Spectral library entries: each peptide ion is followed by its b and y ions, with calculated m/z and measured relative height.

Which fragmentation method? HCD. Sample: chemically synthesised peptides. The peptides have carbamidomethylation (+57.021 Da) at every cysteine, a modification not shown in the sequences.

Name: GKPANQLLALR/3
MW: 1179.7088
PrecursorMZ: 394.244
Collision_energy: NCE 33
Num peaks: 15
175.119 664 y1+
186.124 184 b2+
234.632 51 b5++
288.203 159 y2+
298.661 14 b6++
354.214 52 b4+
359.240 602 y3+
468.257 52 b5+
472.324 999 y4+
585.408 214 y5+
596.315 88 b6+
709.399 19 b7+
713.467 24 y6+
827.510 34 y7+
898.547 46 y8+

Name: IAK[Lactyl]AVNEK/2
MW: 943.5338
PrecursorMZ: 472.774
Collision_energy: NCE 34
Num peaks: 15
147.113 110 y1+
185.128 230 b2+
276.155 130 y2+
380.714 197 y6++
385.245 229 b3+
390.198 586 y3+
416.232 80 y7++
456.282 30 b4+
489.267 411 y4+
555.350 9 b5+
560.304 999 y5+
669.393 3 b6+
760.420 780 y6+
798.436 3 b7+
831.457 966 y7+

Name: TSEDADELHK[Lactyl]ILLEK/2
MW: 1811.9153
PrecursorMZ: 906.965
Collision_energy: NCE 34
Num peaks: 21
147.113 999 y1+
189.087 764 b2+
276.155 951 y2+
389.239 814 y3+
433.157 205 b4+
502.324 764 y4+
599.765 151 b10++
615.408 490 y5+
812.925 210 y13++
815.524 768 y6+
861.347 139 b8+
952.583 765 y7+
998.406 514 b9+
1065.667 250 y8+
1194.709 384 y9+
1198.522 926 b10+
1309.736 505 y10+
1311.606 659 b11+
1380.773 216 y11+
1424.690 528 b12+
1537.774 198 b13+

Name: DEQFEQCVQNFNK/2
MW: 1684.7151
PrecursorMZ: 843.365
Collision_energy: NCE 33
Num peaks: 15
147.113 235 y1+
245.077 820 b2+
261.156 554 y2+
373.135 999 b3+
408.224 382 y3+
520.204 268 b4+
522.267 602 y4+
649.246 70 b5+
650.326 523 y5+
749.394 345 y6+
777.305 79 b6+
909.425 629 y7+
1037.483 454 y8+
1166.526 561 y9+
1313.594 434 y10+

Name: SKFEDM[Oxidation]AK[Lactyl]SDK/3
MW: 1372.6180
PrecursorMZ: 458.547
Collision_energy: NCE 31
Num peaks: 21
147.113 999 y1+
216.134 301 b2+
246.626 8 b4++
262.140 178 y2+
275.148 68 y4++
304.140 106 b5++
310.666 30 y5++
349.172 605 y3+
363.203 117 b3+
377.657 72 b6++
384.184 40 y6++
492.245 119 b4+
506.219 10 y8++
513.234 22 b8++
549.288 471 y4+
607.272 255 b5+
620.325 528 y5+
643.800 37 y10++
754.308 65 b6+
767.360 22 y6+
882.387 127 y7+